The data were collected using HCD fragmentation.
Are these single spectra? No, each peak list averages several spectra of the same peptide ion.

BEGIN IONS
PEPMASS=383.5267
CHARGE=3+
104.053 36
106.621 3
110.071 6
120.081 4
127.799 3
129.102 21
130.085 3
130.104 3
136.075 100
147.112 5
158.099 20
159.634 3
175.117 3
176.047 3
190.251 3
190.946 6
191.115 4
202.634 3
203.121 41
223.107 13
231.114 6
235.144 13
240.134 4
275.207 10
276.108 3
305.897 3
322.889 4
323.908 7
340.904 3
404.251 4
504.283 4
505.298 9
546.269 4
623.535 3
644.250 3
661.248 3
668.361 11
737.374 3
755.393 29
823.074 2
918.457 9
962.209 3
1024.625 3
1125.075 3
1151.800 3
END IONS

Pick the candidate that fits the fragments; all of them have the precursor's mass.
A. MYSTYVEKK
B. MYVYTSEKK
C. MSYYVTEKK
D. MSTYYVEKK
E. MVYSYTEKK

E

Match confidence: 0.99
Annotation: [(147.11, "y1"), (275.21, "y2"), (404.25, "y3"), (505.30, "y4"), (668.36, "y5"), (755.39, "y6"), (918.46, "y7"), (231.11, "b2"), (129.10, "y1-H2O"), (130.09, "y1-NH3"), (203.12, "a2"), (104.05, "imm(M)"), (136.08, "imm(Y)"), (130.10, "y1-H2O isotope")]